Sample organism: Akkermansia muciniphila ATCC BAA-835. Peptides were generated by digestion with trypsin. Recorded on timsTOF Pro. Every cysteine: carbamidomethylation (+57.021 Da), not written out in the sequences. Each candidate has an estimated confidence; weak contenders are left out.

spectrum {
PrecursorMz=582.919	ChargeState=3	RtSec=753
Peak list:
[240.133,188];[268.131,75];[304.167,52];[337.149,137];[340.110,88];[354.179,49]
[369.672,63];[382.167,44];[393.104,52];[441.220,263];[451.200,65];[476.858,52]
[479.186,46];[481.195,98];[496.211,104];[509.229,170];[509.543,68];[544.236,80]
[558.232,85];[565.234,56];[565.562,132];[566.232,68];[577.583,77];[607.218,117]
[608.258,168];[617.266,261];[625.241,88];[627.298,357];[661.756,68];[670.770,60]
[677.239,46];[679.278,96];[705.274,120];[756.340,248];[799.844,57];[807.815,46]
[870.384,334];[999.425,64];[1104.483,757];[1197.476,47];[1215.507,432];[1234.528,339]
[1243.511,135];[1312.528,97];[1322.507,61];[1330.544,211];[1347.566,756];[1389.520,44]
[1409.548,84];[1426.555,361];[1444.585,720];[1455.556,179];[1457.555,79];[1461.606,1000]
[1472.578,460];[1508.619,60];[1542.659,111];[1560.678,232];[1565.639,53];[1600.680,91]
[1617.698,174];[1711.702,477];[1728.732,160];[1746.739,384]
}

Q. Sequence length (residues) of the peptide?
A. A total of 14 residues.

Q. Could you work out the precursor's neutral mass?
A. The m/z less the proton mass (1.00728), all multiplied by 3, is 1745.735 Da.

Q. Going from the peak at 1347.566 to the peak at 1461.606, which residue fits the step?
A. The difference is 114.040, which corresponds to asparagine (N), residue mass 114.043.

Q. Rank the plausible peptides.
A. EGVNNESFNEWHER, near certain, 99%

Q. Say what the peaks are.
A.
m/z 268.131: b3-H2O
m/z 369.672: y5-H2O 2+
m/z 382.167: b4-H2O
m/z 441.220: y3
m/z 496.211: b5-H2O
m/z 509.229: y7 2+
m/z 544.236: y8-NH3 2+
m/z 608.258: y9-H2O 2+
m/z 617.266: y9 2+
m/z 627.298: y4
m/z 756.340: y5
m/z 870.384: y6
m/z 1104.483: y8
m/z 1215.507: y9-H2O
m/z 1330.544: y10-NH3
m/z 1347.566: y10
m/z 1426.555: b12-NH3
m/z 1444.585: y11-NH3
m/z 1461.606: y11
m/z 1542.659: y12-H2O
m/z 1560.678: y12
m/z 1600.680: y13-NH3
m/z 1617.698: y13
m/z 1746.739: p

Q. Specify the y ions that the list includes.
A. y3, y4, y5, y6, y7, y8, y9, y10, y11, y12 and y13.

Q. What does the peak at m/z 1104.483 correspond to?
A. The ion y8 accounts for m/z 1104.483: the last 8 residues (SFNEWHER), charge 1+.

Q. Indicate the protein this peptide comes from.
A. Glycoside hydrolase family 2 sugar binding (Amuc_0290, B2UMS6), residues 537 to 550.